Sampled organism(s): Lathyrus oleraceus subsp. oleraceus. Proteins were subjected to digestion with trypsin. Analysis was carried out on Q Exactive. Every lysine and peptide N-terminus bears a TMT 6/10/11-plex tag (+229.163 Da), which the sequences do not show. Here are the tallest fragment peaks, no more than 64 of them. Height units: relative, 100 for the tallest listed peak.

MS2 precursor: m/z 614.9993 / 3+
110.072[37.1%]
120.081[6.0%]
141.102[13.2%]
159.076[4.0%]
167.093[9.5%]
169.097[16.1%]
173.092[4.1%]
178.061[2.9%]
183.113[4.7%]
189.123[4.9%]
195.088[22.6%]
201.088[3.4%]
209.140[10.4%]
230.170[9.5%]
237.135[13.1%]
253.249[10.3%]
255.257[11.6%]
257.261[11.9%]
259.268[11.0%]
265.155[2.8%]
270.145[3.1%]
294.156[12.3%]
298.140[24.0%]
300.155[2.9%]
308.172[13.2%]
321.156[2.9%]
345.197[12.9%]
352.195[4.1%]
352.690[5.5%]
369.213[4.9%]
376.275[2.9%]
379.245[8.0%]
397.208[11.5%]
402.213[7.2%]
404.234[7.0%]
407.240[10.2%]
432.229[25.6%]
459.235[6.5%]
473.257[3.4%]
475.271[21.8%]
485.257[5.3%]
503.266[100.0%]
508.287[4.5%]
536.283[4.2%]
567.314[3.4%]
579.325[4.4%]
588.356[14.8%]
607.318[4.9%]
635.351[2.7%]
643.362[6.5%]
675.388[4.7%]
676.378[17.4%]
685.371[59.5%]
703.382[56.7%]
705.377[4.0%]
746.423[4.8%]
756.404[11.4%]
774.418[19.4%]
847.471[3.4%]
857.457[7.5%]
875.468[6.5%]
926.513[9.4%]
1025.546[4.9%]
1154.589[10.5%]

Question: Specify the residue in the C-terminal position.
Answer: Phenylalanine, i.e. F.

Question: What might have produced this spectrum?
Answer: DSAISATPAEVLGHVF
Reliability: confident

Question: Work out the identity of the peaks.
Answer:
mz,ion
110.072,H immonium
120.081,F immonium
141.102,int. PA-CO
159.076,int. SA
167.093,int. GH-CO
169.097,int. PA
173.092,int. AT
195.088,int. GH
201.088,int. AE
209.140,int. HV-CO
230.170,intact tag
237.135,int. HV
265.155,y2
270.145,int. ATP
294.156,int. GHV
298.140,int. PAE
300.155,int. AEV
308.172,int. LGH
345.197,b1
397.208,int. PAEV
402.213,y3
404.234,a2
407.240,int. VLGH
432.229,b2
459.235,y4
475.271,a3
485.257,b3-H2O
503.266,b3
567.314,int. PAEVLG
675.388,a5
685.371,b5-H2O
703.382,b5
746.423,a6
756.404,b6-H2O
774.418,b6
847.471,a7
857.457,b7-H2O
875.468,b7
1025.546,b9-H2O
1154.589,b10-H2O

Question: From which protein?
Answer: Cupin type-1 domain-containing protein (KIW84_032049, A0A9D4XTC5, Pisum sativum), residues 517 to 532.